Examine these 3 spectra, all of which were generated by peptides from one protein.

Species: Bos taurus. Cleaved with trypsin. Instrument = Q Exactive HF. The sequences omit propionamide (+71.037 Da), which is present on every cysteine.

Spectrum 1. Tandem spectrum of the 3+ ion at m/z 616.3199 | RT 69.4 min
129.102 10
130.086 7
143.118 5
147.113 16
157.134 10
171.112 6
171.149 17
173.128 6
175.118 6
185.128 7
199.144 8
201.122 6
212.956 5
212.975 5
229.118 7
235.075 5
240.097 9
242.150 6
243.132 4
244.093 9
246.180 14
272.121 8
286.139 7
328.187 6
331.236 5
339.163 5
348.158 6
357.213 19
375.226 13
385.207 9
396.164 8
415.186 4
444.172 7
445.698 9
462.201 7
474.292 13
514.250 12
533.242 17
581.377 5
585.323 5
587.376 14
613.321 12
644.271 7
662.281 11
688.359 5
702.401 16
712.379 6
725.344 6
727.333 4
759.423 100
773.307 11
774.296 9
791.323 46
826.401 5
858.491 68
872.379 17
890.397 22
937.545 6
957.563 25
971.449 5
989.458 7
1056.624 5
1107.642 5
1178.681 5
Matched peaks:
| m/z | ion |
|---|---|
| 129.102 | y1-H2O |
| 130.086 | y1-NH3 |
| 147.113 | y1 |
| 171.149 | VV-CO internal |
| 173.128 | SI-CO internal |
| 199.144 | VV internal |
| 201.122 | SI internal |
| 229.118 | EV internal |
| 235.075 | b2 |
| 246.180 | y2 |
| 272.121 | VGD internal |
| 286.139 | GDL internal |
| 328.187 | EVV internal |
| 348.158 | b3 |
| 357.213 | y3-H2O |
| 375.226 | y3 |
| 385.207 | VGDL internal |
| 444.172 | NAEE internal |
| 462.201 | b4 |
| 474.292 | y4 |
| 533.242 | b5 |
| 587.376 | y5 |
| 644.271 | b6-H2O |
| 662.281 | b6 |
| 702.401 | y6 |
| 759.423 | y7 |
| 773.307 | b7-H2O |
| 774.296 | b7-NH3 |
| 791.323 | b7 |
| 858.491 | y8 |
| 872.379 | b8-H2O |
| 890.397 | b8 |
| 957.563 | y9 |
| 971.449 | b9-H2O |
| 989.458 | b9 |
| 1056.624 | y10 |
Candidate: M[+15.9949]SINAEEVVVGDLVEVK
Probability: 0.99
Further peaks fit a co-eluting peptide: IADQLEAGLEQVHLALK, charge 3, m/z 616.68; its peaks: b2 185.128, y3 331.236, y5 581.377, y8 937.545, y11 1178.681

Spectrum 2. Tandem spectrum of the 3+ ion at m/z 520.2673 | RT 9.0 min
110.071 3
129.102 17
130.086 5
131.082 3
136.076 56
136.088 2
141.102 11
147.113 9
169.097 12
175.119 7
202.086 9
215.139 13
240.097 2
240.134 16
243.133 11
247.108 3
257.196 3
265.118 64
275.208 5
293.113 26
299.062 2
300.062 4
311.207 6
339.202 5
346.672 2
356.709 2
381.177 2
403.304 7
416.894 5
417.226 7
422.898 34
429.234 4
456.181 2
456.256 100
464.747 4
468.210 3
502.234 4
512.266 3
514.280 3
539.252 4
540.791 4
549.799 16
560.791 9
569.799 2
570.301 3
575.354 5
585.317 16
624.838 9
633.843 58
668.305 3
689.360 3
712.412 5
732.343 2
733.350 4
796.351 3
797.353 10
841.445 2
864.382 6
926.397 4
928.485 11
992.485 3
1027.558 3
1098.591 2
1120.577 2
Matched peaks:
| m/z | ion |
|---|---|
| 110.071 | imm H |
| 129.102 | y1-H2O |
| 130.086 | y1-NH3 |
| 136.076 | imm Y |
| 141.102 | PA-CO internal |
| 147.113 | y1 |
| 169.097 | PA internal |
| 240.134 | PAA internal |
| 257.196 | y2-H2O |
| 265.118 | a2 |
| 275.208 | y2 |
| 293.113 | b2 |
| 339.202 | PAAV internal |
| 356.709 | y6(2+) |
| 403.304 | y3 |
| 422.898 | y12(3+) |
| 464.747 | y8(2+) |
| 514.280 | y9(2+) |
| 540.791 | y10-H2O(2+) |
| 549.799 | y10(2+) |
| 575.354 | y5 |
| 585.317 | y11(2+) |
| 624.838 | y12-H2O(2+) |
| 633.843 | y12(2+) |
| 689.360 | y13-H2O(2+) |
| 712.412 | y6 |
| 841.445 | y7 |
| 928.485 | y8 |
| 1027.558 | y9 |
| 1098.591 | y10 |
Candidate: YEPAAVSEHGDKKK
Probability: 0.99
Further peaks fit a co-eluting peptide: LEEQASSM[+15.9949]K, charge 2, m/z 519.74; its peaks: b2 243.133, y3 381.177, y4 468.210, y5 539.252, y7 796.351

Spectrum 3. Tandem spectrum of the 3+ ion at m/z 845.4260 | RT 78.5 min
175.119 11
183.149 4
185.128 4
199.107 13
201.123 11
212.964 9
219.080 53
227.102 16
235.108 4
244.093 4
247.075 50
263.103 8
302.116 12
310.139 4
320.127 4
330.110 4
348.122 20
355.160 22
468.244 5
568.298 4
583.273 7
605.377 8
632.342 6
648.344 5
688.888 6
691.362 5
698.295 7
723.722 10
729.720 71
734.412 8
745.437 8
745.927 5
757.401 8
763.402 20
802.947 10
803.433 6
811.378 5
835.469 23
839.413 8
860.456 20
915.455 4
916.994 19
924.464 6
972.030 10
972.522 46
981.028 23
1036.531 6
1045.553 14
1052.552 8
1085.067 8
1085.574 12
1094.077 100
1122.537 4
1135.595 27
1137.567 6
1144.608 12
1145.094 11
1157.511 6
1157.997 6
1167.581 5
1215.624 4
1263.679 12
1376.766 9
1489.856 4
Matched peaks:
| m/z | ion |
|---|---|
| 175.119 | y1 |
| 199.107 | TP internal |
| 219.080 | a2 |
| 227.102 | PE internal |
| 247.075 | b2 |
| 320.127 | a3 |
| 330.110 | b3-H2O |
| 348.122 | b3 |
| 355.160 | PEQ internal |
| 468.244 | PEQL internal |
| 568.298 | y9(2+) |
| 583.273 | PEQLD internal |
| 605.377 | y5 |
| 632.342 | y10(2+) |
| 688.888 | y11(2+) |
| 698.295 | PEQLDD internal |
| 729.720 | y18(3+) |
| 734.412 | y6 |
| 745.437 | y12(2+) |
| 763.402 | y19(3+) |
| 802.947 | y13(2+) |
| 835.469 | y7 |
| 839.413 | prec-H2O(3+) |
| 860.456 | y14(2+) |
| 916.994 | y15(2+) |
| 972.030 | y16-H2O(2+) |
| 972.522 | y8 |
| 981.028 | y16(2+) |
| 1036.531 | y17-H2O(2+) |
| 1045.553 | y17(2+) |
| 1085.067 | y18-H2O(2+) |
| 1085.574 | y18-NH3(2+) |
| 1094.077 | y18(2+) |
| 1135.595 | y9 |
| 1144.608 | y19(2+) |
| 1263.679 | y10 |
| 1376.766 | y11 |
| 1489.856 | y12 |
Candidate: DMTPEQLDDILKYHTEIVFAR
Probability: 0.99

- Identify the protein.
  Sodium/potassium-transporting ATPase subunit alpha-1 (ATP1A1, Q08DA1).

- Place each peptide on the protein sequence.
  YEPAAVSEHGDKKK (10-23), MSINAEEVVVGDLVEVK (176-192), DMTPEQLDDILKYHTEIVFAR (670-690).

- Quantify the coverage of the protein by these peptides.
  The peptides include 52 of the 1021 residues of the protein (5%).